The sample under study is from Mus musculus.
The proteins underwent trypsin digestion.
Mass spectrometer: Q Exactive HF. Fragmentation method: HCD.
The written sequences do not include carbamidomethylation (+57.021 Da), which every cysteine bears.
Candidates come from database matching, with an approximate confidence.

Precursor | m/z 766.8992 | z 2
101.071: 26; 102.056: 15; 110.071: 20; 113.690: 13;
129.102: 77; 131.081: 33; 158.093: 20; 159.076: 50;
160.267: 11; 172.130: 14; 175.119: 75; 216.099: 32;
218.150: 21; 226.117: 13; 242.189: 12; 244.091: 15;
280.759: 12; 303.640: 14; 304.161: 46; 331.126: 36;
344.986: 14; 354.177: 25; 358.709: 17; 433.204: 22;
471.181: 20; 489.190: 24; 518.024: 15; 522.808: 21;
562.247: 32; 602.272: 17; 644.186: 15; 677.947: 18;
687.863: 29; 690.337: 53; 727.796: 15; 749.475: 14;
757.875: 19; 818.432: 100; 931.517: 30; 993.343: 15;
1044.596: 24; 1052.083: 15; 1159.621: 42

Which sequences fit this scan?
SASQDLIKKEEER
P(correct): 99%

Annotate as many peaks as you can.
y6 at 818.432, y1 at 175.119, y5 at 690.337, b2 at 159.076, y2 at 304.161, y9 at 1159.621, SQD internal at 331.126, a2 at 131.081, SQ internal at 216.099, y4 at 562.247, y7 at 931.517, y11++ at 687.863, Q immonium at 101.071, y8 at 1044.596, b5 at 489.190, y3 at 433.204, y8++ at 522.808, b5-H2O at 471.181, y1-NH3 at 158.093, b6 at 602.272, QD internal at 244.091, E immonium at 102.056

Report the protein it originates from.
LIM and calponin homology domains-containing protein 1 (Limch1, Q3UH68), residues 377 to 389.

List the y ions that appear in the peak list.
y1, y2, y3, y4, y5, y6, y7, y8, y9 and y11.